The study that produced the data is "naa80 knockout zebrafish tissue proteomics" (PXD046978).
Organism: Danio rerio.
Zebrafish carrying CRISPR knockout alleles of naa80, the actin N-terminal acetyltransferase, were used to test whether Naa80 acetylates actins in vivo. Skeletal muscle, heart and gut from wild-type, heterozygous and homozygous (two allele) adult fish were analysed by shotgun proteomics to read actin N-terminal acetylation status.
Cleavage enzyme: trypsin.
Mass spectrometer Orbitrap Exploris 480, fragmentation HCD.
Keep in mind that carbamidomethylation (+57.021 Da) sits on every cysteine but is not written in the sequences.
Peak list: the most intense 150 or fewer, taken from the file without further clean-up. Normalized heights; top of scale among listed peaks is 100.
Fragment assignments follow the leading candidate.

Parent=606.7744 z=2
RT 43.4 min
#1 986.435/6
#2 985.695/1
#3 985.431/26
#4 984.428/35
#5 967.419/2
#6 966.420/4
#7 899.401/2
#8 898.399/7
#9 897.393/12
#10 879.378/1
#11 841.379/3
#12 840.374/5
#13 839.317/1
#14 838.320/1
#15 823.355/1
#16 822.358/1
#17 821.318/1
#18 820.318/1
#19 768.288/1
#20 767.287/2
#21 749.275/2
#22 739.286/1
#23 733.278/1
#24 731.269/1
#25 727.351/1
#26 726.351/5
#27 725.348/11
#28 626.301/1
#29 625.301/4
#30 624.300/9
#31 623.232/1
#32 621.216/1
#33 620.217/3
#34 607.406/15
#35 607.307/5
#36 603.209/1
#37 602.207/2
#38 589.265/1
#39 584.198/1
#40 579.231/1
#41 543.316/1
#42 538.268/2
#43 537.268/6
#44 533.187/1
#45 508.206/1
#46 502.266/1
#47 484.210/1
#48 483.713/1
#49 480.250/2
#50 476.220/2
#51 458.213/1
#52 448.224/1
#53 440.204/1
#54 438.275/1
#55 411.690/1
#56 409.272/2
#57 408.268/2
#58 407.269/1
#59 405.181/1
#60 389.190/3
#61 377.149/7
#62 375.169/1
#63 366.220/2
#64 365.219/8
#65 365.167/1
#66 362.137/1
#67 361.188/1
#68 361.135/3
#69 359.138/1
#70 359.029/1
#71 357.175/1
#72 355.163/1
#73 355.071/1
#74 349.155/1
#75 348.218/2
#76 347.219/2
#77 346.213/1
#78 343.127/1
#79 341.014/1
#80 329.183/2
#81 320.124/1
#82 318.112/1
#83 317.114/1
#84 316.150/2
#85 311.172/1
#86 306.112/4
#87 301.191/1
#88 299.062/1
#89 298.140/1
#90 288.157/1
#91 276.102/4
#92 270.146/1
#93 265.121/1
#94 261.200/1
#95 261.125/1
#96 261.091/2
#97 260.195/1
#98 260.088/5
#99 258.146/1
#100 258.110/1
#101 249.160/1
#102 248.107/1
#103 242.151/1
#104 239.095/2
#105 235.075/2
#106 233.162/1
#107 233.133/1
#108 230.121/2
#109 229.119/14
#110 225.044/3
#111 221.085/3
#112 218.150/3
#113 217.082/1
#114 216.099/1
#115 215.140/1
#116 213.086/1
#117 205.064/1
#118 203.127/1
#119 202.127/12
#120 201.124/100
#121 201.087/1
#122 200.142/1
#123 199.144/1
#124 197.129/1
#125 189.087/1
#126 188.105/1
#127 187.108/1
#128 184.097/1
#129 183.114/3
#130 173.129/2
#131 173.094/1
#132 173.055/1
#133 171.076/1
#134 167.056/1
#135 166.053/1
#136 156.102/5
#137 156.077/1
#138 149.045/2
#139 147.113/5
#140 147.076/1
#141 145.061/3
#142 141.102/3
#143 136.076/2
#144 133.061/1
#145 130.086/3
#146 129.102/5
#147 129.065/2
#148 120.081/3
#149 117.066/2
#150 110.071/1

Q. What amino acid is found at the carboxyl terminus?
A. Lysine, written K.

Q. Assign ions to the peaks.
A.
m/z 201.12: a2
m/z 984.43: y10
m/z 985.43: y10 isotope
m/z 229.12: b2
m/z 897.39: y9
m/z 202.13: a2 isotope
m/z 725.35: y7
m/z 624.30: y6
m/z 365.22: y3
m/z 898.40: y9 isotope
m/z 986.44: y10 2nd isotope
m/z 537.27: y5
m/z 840.37: y8
m/z 726.35: y7 isotope
m/z 147.11: y1
m/z 260.09: SGD internal
m/z 129.10: y1-H2O
m/z 966.42: y10-H2O
m/z 625.30: y6 isotope
m/z 145.06: SG internal
m/z 218.15: y2
m/z 120.08: immonium F
m/z 841.38: y8 isotope
m/z 361.14: SGDT internal
m/z 130.09: y1-NH3
m/z 480.25: y4
m/z 967.42: y10-H2O isotope
m/z 230.12: b2 isotope
m/z 899.40: y9 2nd isotope
m/z 538.27: y5 isotope
m/z 316.15: b3
m/z 117.07: SG-CO internal
m/z 366.22: y3 isotope
m/z 258.15: ISG internal
m/z 298.14: b3-H2O
m/z 879.38: y9-H2O
m/z 823.36: y8-NH3
m/z 822.36: y8-H2O
m/z 217.08: DT internal
m/z 171.08: TS-H2O internal
m/z 411.69: y8-H2O++
m/z 484.21: y10-NH3++
m/z 320.12: GDF internal
m/z 189.09: TS internal
m/z 727.35: y7 2nd isotope
m/z 355.16: b4-H2O
m/z 483.71: y10-H2O++
m/z 362.14: SGDT internal isotope
m/z 288.16: a3
m/z 173.06: GD internal
m/z 626.30: y6 2nd isotope

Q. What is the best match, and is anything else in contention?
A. DISGDTSGDFAK (prob. 99%)

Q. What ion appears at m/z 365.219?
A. m/z 365.219 represents y3, namely the last 3 residues (FAK), charge 1+.

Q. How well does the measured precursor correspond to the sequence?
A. Theoretical m/z = 606.7726, thus error = +3.0 ppm.

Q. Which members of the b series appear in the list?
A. b2 and b3.

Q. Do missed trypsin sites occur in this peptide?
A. No.